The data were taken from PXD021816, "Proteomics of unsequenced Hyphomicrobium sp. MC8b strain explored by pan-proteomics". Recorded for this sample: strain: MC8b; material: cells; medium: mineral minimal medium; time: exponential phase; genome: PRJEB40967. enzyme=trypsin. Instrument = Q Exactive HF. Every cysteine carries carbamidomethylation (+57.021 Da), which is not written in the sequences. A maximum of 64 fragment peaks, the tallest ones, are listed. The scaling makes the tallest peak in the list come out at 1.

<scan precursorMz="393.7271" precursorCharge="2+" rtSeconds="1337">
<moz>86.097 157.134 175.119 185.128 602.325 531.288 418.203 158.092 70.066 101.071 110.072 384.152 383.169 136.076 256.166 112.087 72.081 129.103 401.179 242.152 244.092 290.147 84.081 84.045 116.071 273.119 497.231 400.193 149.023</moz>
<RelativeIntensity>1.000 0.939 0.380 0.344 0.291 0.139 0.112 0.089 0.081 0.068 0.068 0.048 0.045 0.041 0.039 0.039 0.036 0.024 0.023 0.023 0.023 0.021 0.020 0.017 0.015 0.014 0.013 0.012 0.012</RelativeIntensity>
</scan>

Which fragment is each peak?
  84.05 imm Q-NH3
  86.10 imm L/I
  101.07 imm Q
  112.09 imm R-NH3
  157.13 a2
  158.09 y1-NH3
  175.12 y1
  185.13 b2
  242.15 internal-LQ
  244.09 internal-QD
  256.17 b3
  273.12 y2-NH3
  290.15 y2
  400.19 y3-H2O
  401.18 y3-NH3
  418.20 y3
  531.29 y4
  602.33 y5

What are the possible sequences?
1. ALALQDR - near certain, 99%

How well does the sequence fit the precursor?
Since the calculated m/z is 393.7271, the error works out to +0.1 ppm.

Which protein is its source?
4-hydroxy-tetrahydrodipicolinate synthase (dapA, A0A1I7N1P1, Hyphomicrobium facile), residues 228 to 234 (shared; other genes: 1).

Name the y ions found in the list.
y1, y2, y3, y4 and y5.